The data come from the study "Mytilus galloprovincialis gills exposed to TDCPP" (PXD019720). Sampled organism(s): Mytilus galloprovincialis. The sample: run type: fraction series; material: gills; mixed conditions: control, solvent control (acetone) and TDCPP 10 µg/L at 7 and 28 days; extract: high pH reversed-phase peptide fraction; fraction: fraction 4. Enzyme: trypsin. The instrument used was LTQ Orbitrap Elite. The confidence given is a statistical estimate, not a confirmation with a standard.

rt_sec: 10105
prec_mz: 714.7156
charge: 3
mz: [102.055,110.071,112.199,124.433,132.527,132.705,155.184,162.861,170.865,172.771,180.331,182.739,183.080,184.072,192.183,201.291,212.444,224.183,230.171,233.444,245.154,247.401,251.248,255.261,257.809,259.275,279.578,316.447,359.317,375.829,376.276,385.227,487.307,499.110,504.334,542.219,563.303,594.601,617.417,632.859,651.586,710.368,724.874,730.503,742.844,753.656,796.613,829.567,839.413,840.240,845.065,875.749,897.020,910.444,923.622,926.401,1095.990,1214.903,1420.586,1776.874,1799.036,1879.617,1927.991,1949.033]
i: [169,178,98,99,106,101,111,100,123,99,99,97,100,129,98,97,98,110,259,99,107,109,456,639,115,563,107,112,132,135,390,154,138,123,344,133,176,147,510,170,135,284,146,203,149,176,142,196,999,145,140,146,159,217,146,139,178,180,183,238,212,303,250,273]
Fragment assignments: 376.276 = y1 | 504.334 = y2 | 617.417 = y3 | 730.503 = y4 | 829.567 = y5 | 563.303 = b3 | 710.368 = b4 | 839.413 = b5 | 910.444 = b6 | 487.307 = y2-NH3 | 102.055 = imm E | 230.171 = tag ion
Peptide candidates: {"[TMT6plex]-EFGFEANC[Carbamidomethyl]EVLLQK[TMT6plex]": "99%"}
PTMs: a TMT 6/10/11-plex tag on the N-terminus, carbamidomethylation on C8 and a TMT 6/10/11-plex tag on K14 | Theoretical neutral mass: 2141.1233 Da | Protein: Fibrillin 1 (MGAL_10B019865, A0A8B6FAX5) | Position in protein: 91-104 | Protein's organism: Mytilus galloprovincialis